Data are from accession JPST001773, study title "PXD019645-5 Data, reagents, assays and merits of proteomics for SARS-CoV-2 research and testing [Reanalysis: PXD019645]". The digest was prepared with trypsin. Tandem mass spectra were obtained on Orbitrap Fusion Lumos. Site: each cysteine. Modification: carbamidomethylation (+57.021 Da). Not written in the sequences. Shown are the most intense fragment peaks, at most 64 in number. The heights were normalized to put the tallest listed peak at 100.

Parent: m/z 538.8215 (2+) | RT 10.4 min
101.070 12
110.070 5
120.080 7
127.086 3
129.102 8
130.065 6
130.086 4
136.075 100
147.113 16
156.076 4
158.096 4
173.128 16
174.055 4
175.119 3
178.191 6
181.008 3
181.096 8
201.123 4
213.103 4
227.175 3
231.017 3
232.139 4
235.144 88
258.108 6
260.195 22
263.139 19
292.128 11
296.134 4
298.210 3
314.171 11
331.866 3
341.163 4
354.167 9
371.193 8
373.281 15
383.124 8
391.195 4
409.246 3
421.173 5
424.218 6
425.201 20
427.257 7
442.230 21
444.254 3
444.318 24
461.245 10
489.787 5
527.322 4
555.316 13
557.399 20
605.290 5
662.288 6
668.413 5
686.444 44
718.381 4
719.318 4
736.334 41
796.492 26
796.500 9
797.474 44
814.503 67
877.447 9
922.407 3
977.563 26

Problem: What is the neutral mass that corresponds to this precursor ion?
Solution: 1075.628 Da, obtained as 2 × (m/z − 1.00728).

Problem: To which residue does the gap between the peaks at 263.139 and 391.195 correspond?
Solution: Delta = 128.056; match: glutamine (Q) (residue mass 128.059).

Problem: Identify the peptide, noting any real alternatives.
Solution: VYQEIAILK (prob. 99%)

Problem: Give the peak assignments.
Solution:
mz,ion
136.075,imm Y
235.144,a2
814.503,y7
797.474,y7-NH3
686.444,y6
796.492,y7-H2O
977.563,y8
444.318,y4
260.195,y2
442.230,int(QEIA)
557.399,y5
263.139,b2
147.113,y1
373.281,y3
101.070,imm Q
292.128,int(YQ)
314.171,int(EIA)
371.193,int(QEI)
129.102,y1-H2O
427.257,int(EIAI)
258.108,int(QE)
421.173,int(YQE)
391.195,b3
130.086,y1-NH3
227.175,int(IL)
298.210,int(IAI)